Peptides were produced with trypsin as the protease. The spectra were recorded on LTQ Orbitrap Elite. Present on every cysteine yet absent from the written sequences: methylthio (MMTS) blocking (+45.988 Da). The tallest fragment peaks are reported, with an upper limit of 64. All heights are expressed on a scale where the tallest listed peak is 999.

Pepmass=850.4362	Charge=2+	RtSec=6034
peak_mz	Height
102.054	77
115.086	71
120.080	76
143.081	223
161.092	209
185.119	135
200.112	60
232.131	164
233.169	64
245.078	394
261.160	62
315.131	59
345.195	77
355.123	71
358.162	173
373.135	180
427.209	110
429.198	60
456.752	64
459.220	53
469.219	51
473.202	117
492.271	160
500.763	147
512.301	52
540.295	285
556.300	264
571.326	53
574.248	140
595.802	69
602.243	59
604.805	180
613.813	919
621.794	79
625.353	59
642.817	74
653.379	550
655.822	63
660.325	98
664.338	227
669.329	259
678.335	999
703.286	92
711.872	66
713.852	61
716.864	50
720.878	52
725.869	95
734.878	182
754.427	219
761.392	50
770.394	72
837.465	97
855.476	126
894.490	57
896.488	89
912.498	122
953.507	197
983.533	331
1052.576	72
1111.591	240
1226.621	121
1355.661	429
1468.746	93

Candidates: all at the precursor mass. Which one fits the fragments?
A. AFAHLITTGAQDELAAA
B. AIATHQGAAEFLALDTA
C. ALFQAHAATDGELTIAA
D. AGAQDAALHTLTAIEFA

A = AFAHLITTGAQDELAAA.

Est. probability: 99%
Peak annotations: 102.054 = E immonium, 120.080 = F immonium, 143.081 = y2-H2O, 161.092 = y2, 232.131 = y3, 245.078 = int. DE, 315.131 = int. AQD, 358.162 = int. DEL, 373.135 = int. QDE, 427.209 = b4, 429.198 = int. DELA, 456.752 = b9 2+, 492.271 = b10 2+, 512.301 = a5, 540.295 = b5, 556.300 = b11 2+, 604.805 = b12-H2O 2+, 613.813 = b12 2+, 653.379 = b6, 669.329 = b13-H2O 2+, 678.335 = b13 2+, 725.869 = b14-H2O 2+, 734.878 = b14 2+, 754.427 = b7, 761.392 = b15-H2O 2+, 770.394 = b15 2+, 837.465 = b8-H2O, 855.476 = b8, 894.490 = b9-H2O, 912.498 = b9, 983.533 = b10, 1111.591 = b11, 1226.621 = b12, 1355.661 = b13, 1468.746 = b14